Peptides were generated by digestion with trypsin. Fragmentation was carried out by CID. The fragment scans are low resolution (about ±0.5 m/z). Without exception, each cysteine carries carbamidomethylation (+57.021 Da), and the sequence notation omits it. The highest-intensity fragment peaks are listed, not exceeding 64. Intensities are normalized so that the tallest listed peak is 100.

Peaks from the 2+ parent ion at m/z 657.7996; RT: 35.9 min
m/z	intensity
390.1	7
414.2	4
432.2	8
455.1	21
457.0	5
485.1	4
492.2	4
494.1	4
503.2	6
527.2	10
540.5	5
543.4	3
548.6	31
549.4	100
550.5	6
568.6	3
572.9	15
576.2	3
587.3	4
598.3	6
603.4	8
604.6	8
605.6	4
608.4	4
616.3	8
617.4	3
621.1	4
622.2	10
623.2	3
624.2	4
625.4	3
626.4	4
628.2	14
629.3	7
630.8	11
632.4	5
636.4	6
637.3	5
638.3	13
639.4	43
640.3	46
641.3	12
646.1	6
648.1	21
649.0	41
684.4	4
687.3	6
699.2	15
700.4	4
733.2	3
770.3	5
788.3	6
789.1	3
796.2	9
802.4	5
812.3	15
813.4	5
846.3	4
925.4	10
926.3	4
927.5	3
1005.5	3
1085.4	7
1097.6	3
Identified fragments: 390.1 [y3]; 527.2 [y4]; 628.2 [y5]; 699.2 [y6]; 812.3 [y7]; 572.9 [y10^2+]; 432.2 [b4]; 503.2 [b5]; 616.3 [b6]; 687.3 [b7]; 788.3 [b8]; 925.4 [b9]; 1085.4 [b10]; 414.2 [b4-H2O]; 598.3 [b6-H2O]; 770.3 [b8-H2O]; 649.0 [precursor-H2O^2+]; 617.4 [b6 isotope]; 700.4 [y6 isotope]; 813.4 [y7 isotope]; 926.3 [b9 isotope]
Peptide candidates:
* GLCTAIATHCPN (prob. 0.99)
Modified residues: only the fixed ones
Molecular formula: C53H87N17O18S2
Monoisotopic mass: 1313.5856 Da
Precursor mass error: -0.8 ppm
Bonds covered: 8 of 11
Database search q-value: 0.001
Residues whose order the peaks leave open: G1-L2, C3-T4, P11-N12